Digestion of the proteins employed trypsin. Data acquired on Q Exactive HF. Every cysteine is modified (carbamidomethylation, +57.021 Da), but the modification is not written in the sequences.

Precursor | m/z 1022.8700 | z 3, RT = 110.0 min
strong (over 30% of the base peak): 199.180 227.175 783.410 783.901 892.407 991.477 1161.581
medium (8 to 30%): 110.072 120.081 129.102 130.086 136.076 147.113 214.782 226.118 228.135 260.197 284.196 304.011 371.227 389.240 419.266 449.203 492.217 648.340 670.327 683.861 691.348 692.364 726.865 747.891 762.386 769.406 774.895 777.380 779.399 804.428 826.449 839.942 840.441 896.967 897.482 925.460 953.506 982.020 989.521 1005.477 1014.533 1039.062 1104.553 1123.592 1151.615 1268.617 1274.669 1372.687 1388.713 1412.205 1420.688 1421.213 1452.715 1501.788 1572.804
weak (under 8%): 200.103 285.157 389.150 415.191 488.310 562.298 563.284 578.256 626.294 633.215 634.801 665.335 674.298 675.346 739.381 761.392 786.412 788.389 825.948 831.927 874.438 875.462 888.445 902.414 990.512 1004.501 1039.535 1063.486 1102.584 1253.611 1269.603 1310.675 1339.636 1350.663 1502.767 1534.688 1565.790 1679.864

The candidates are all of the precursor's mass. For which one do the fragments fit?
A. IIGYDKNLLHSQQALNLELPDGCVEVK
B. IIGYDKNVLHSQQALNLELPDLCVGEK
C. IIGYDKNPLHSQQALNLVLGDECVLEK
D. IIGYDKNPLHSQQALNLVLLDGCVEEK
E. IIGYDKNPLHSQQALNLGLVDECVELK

Answer: E (IIGYDKNPLHSQQALNLGLVDECVELK).

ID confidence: 99%
Peaks accounted for: 147.113 y(1) +K, 260.197 y(2) +L, 389.240 y(3) +E, 488.310 y(4) +V, 648.340 y(5) +C, 777.380 y(6) +E, 892.407 y(7) +D, 991.477 y(8) +V, 1104.553 y(9) +L, 1161.581 y(10) +G, 1274.669 y(11) +L, 1388.713 y(12) +N, 1501.788 y(13) +L, 1572.804 y(14) +A, 1310.675 y(23)^2+, 1420.688 y(25)^2+ +GY, 227.175 b(2) +II, 284.196 b(3) +G, 562.298 b(5) +YD, 804.428 b(7) +KN, 1151.615 b(10) +PLH, 683.861 b(12)^2+ +SQ, 747.891 b(13)^2+ +Q, 1565.790 b(14) +A, 783.410 b(14)^2+, 839.942 b(15)^2+ +L, 896.967 b(16)^2+ +N, 953.506 b(17)^2+ +L, 982.020 b(18)^2+ +G, 129.102 y(1)-H2O, 130.086 y(1)-NH3, 371.227 y(3)-H2O, 1123.592 y(20)-NH3^2+, 1412.205 y(25)-NH3^2+, 786.412 b(7)-H2O, 675.346 b(12)-NH3^2+, 739.381 b(13)-NH3^2+, 774.895 b(14)-NH3^2+, 888.445 b(16)-NH3^2+, 199.180 a(2), 200.103 internal QA, 228.135 internal LN, 285.157 internal NLG, 389.150 internal ECV, 415.191 internal SQQA, 449.203 internal IGYD, 691.348 internal PLHSQQ, 110.072 imm H, 136.076 imm Y, 840.441 b(15)^2+ M+1